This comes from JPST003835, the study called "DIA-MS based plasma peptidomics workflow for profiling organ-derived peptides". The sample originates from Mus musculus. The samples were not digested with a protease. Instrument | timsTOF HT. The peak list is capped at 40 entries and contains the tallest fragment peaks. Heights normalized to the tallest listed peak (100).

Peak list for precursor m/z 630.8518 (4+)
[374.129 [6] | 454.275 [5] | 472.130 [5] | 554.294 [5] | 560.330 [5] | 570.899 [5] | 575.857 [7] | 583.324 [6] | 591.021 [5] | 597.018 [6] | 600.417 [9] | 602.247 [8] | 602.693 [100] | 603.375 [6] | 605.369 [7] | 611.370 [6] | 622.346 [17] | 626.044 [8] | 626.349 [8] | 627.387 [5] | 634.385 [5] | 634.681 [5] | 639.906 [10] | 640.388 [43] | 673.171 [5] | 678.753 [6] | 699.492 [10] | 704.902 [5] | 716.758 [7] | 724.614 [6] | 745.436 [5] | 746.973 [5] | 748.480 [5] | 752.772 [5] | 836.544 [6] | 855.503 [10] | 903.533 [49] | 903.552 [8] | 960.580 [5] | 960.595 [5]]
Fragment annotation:
y5: 600.417
y6: 699.492
y7: 836.544
y10^2+: 575.857
y11^2+: 639.906
y13^2+: 746.973
y16^2+: 903.533
y16^3+: 602.693
y17^3+: 640.388
y20^3+: 745.436
b4: 374.129
b6: 602.247
b5-NH3: 472.130
prec-H2O^4+: 626.349
Hits: {"GDNSDIIPTDTIKNTVHVLAKLR": 0.90}
Calculated mass: 2519.3708 Da
Mass error: +2.9 ppm
Matched intensity: 63%
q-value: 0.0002
Protein match: Uricase (Uox, P25688)
Residues: 60-82
Species: Mus musculus
Observed mass: 2519.378 Da